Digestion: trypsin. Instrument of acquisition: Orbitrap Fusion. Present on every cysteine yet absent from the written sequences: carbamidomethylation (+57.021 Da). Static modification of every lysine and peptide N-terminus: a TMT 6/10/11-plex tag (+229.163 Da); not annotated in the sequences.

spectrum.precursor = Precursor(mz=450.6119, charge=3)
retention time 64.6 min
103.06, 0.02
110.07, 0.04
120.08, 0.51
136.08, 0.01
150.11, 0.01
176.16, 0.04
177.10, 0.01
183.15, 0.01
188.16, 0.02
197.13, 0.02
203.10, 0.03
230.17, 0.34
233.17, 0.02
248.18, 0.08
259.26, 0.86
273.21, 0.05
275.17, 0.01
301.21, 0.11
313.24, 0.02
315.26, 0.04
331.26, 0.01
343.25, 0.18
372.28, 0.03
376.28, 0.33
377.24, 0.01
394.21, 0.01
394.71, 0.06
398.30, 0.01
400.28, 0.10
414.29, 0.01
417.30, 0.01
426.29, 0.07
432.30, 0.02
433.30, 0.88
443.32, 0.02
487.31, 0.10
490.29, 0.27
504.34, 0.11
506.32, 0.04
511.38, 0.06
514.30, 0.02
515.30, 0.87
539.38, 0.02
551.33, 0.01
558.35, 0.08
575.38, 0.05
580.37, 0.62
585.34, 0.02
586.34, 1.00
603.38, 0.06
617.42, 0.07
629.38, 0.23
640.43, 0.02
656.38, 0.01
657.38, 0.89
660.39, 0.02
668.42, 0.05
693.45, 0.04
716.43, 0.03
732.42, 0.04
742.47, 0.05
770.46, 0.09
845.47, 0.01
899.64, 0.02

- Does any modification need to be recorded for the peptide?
  Modifications to report: none.

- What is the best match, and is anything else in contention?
  AVDAAIFGK - very strong

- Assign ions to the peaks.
  y1 = 376.28, y2 = 433.30, y3 = 580.37, y4 = 693.45, b1 = 301.21, b2 = 400.28, b3 = 515.30, b4 = 586.34, b5 = 657.38, b6 = 770.46, a1 = 273.21, a2 = 372.28, a3 = 487.31, a4 = 558.35, a5 = 629.38, a6 = 742.47, imm(F) = 120.08, intact tag = 230.17

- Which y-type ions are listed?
  y1, y2, y3 and y4.

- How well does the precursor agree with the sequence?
  The error is +1.4 ppm, given a calculated m/z of 450.6113.